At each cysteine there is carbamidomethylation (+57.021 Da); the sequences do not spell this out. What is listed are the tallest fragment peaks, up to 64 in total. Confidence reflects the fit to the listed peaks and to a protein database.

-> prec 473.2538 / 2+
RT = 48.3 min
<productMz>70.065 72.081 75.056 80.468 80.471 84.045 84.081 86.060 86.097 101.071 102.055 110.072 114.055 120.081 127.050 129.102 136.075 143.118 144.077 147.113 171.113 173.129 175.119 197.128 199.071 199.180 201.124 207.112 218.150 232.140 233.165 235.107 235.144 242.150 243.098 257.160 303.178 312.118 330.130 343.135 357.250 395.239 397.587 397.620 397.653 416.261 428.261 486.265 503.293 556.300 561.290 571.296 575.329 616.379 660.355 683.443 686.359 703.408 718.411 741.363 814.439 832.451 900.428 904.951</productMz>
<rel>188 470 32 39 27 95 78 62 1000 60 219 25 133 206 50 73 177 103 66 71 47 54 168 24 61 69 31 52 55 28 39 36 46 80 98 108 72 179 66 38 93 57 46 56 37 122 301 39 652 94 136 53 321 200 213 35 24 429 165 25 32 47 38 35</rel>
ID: [Acetyl]-AESLSLQR
Reliability: very high
Next best: none close
Molecular formula: C39H68N12O15
Calculated mass: 944.4927 Da
Error: +0.4 ppm
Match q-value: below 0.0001
From protein: Lin-7-like proteins (C4QC83)
Species: Schistosoma mansoni
Interpreted peaks: 86.097: Imm-L/I; 503.293: y4; 703.408: y6; 102.055: Imm-E; 616.379: y5; 312.118: b3-H2O; 175.119: y1; 114.055: b1; 416.261: y3; 243.098: b2; 84.045: Imm-E-H2O; 242.150: int LQ; 303.178: y2; 330.130: b3; 86.060: a1; 101.071: Imm-Q; 173.129: int SL-CO; 832.451: y7; 486.265: y4-NH3; 814.439: y7-H2O; 201.124: int SL

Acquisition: Sample from Schistosoma mansoni. Recorded for this sample: material: esophageal fragment of adult worm; time: adult, 45 days after mouse infection. Digested with trypsin. What were the spectra measured on? Q Exactive HF.